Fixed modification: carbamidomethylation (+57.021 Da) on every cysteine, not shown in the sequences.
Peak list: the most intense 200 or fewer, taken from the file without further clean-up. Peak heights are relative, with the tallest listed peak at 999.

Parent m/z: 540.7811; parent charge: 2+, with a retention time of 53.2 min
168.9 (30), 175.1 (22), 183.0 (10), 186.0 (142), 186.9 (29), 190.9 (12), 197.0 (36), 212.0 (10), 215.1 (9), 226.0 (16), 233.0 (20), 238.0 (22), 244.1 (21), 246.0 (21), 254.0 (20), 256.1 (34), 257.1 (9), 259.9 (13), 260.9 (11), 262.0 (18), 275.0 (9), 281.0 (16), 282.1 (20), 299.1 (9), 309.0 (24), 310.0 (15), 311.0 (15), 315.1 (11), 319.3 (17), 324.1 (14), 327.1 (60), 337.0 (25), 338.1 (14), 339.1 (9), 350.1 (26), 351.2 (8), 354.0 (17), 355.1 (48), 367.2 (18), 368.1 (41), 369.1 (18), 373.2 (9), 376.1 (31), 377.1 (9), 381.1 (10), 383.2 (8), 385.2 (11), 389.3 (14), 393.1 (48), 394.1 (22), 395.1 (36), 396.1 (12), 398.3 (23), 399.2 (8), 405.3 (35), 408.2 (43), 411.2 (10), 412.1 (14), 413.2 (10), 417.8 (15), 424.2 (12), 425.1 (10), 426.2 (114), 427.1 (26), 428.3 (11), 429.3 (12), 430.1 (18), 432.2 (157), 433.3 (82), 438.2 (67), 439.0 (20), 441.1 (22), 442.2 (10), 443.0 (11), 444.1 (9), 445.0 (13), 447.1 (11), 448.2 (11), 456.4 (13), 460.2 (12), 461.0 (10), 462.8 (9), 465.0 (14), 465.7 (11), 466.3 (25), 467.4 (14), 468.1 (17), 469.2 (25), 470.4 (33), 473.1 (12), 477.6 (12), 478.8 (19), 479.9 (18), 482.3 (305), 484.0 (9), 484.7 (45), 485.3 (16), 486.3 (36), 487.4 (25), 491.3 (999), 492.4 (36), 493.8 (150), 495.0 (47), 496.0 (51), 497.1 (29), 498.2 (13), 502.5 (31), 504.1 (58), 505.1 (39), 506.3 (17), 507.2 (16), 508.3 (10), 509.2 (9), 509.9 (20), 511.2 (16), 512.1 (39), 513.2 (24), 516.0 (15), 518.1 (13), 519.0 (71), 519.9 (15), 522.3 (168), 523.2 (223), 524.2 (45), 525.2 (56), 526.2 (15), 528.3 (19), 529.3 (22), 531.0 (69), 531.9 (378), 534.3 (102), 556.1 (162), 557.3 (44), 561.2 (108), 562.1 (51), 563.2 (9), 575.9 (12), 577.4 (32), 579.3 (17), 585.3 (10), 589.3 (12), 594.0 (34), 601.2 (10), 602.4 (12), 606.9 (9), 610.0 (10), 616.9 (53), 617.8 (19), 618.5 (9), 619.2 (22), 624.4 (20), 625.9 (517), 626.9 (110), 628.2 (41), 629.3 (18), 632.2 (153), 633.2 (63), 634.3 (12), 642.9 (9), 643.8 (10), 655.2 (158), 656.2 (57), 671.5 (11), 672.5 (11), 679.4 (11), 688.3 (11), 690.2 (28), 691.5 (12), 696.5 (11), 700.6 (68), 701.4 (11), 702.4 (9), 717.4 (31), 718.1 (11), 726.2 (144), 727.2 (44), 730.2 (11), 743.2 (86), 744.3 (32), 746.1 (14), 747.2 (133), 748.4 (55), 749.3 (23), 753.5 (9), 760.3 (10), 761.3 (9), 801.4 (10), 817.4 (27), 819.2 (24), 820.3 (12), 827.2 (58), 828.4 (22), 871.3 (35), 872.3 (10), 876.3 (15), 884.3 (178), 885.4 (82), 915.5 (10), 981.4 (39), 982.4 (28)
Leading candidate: VPGTAVYMSR
Certainty: 99%
Also possible: none in contention
Modifications: none; Molecular formula: C47H77N13O14S; Error: +4.0 ppm; Explained intensity: 39%; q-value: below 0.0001; Protein match: Low affinity potassium transport system protein Kup (kup, Q8XAW9); Position in protein: 473-482; Organism: Escherichia coli; Residues the ladder does not order: none
Ions assigned: 175.1 -> y1; 197.0 -> b2; 244.1 -> y2-H2O; 254.0 -> b3; 327.1 -> a4; 337.0 -> b4-H2O; 355.1 -> b4; 376.1 -> y3-NH3; 377.1 -> y3-NH3 13C; 393.1 -> y3; 408.2 -> b5-H2O; 426.2 -> b5; 427.1 -> b5 13C; 482.3 -> y9-H2O++; 491.3 -> y9++; 525.2 -> b6; 526.2 -> b6 13C; 531.9 -> precursor-H2O++; 556.1 -> y4; 557.3 -> y4 13C; 655.2 -> y5; 656.2 -> y5 13C; 726.2 -> y6; 727.2 -> y6 13C; 819.2 -> b8; 820.3 -> b8 13C; 827.2 -> y7; 828.4 -> y7 13C; 884.3 -> y8; 885.4 -> y8 13C; 981.4 -> y9; 982.4 -> y9 13C

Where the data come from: organism=Escherichia coli. The protease used was trypsin. Spectra were acquired by CID fragmentation; the instrument was LTQ Orbitrap Elite. Fragment masses are of low resolution, good to about 0.5 m/z.